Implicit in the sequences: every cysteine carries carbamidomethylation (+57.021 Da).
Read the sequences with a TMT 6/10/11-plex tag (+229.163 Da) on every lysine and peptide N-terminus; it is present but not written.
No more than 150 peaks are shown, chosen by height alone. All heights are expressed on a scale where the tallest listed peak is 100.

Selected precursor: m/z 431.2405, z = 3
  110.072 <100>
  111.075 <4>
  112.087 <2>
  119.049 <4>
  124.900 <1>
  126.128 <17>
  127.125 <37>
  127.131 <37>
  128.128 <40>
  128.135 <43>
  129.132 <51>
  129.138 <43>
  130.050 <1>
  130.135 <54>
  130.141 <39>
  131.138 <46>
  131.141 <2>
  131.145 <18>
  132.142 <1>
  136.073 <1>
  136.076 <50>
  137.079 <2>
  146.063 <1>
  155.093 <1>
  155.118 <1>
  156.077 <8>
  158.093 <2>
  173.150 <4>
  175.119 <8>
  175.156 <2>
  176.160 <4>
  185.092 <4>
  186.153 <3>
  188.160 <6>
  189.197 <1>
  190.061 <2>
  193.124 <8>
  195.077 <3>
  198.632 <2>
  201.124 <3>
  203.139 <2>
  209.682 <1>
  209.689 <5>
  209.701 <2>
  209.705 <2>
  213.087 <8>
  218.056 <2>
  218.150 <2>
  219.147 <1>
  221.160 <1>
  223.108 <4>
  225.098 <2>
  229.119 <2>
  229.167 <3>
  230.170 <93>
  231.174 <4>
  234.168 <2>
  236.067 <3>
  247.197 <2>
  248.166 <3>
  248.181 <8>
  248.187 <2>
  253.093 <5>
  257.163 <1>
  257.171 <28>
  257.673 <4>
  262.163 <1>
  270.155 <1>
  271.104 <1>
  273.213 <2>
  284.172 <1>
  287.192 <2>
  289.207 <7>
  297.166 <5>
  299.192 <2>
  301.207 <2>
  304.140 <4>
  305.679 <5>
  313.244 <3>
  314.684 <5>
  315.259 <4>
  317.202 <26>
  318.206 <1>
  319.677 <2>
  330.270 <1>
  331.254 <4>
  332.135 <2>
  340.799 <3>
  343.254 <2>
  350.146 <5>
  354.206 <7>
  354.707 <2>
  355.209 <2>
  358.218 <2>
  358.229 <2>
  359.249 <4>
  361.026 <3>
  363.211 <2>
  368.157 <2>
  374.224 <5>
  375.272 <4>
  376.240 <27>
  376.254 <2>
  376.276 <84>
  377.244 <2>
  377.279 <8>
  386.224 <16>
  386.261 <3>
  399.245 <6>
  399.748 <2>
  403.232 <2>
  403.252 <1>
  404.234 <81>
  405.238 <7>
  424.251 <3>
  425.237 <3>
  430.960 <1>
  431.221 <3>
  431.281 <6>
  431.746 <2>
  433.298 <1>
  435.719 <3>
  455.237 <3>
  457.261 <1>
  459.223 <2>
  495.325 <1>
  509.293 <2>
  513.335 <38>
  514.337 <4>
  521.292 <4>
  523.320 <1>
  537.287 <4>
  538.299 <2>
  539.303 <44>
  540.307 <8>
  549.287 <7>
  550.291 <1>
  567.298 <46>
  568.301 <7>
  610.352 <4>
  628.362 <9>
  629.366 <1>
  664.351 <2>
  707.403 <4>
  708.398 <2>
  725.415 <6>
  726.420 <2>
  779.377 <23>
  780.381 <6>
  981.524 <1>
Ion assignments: 110.072 is immonium H, 111.075 is immonium H 13C, 126.128 is reporter, 127.125 is reporter, 127.131 is reporter, 128.128 is reporter, 128.135 is reporter, 129.132 is reporter, 129.138 is reporter, 130.135 is reporter, 130.141 is reporter, 131.138 is reporter, 131.141 is reporter, 131.145 is reporter, 132.142 is reporter 13C, 136.076 is immonium Y, 137.079 is immonium Y 13C, 185.092 is int. PD-CO, 213.087 is int. PD, 225.098 is int. DH-CO, 230.170 is tag ion, 231.174 is tag ion 13C, 253.093 is int. DH, 257.171 is y2++, 257.673 is y2++ 13C, 289.207 is a1, 305.679 is y3-H2O++, 314.684 is y3++, 317.202 is b1, 318.206 is b1 13C, 350.146 is int. PDH, 354.206 is y4-H2O++, 354.707 is y4-H2O++ 13C, 359.249 is y1-NH3, 363.211 is y4++, 376.240 is a2, 376.276 is y1, 377.244 is a2 13C, 377.279 is y1 13C, 386.224 is b2-H2O, 404.234 is b2, 405.238 is b2 13C, 425.237 is parent-H2O+++, 495.325 is y2-H2O, 513.335 is y2, 514.337 is y2 13C, 539.303 is a3, 540.307 is a3 13C, 549.287 is b3-H2O, 550.291 is b3-H2O 13C, 567.298 is b3, 568.301 is b3 13C, 610.352 is y3-H2O, 628.362 is y3, 629.366 is y3 13C, 664.351 is b4, 707.403 is y4-H2O, 725.415 is y4, 726.420 is y4 13C, 779.377 is b5, 780.381 is b5 13C
Sequence: SSYPDHK
Est. probability: 99%
Other candidates: none
Modifications: only the fixed ones; Calculated mass: 1290.6974 Da; Precursor error: +1.8 ppm; Matched intensity: 84%; Backbone bonds with an ion: 6 of 6; From protein: Cytoplasmic 60S subunit biogenesis factor ZNF622 (ZNF622, Q969S3); Residues: 351-357; Taxon: Homo sapiens; Neutral mass: 1290.700 Da

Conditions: Taxonomy: Homo sapiens. Recorded for this sample: run type: fraction series; material: cells; fraction: 8. Enzyme used for proteolysis: trypsin. Fragment spectra were generated by HCD and measured on Q Exactive HF.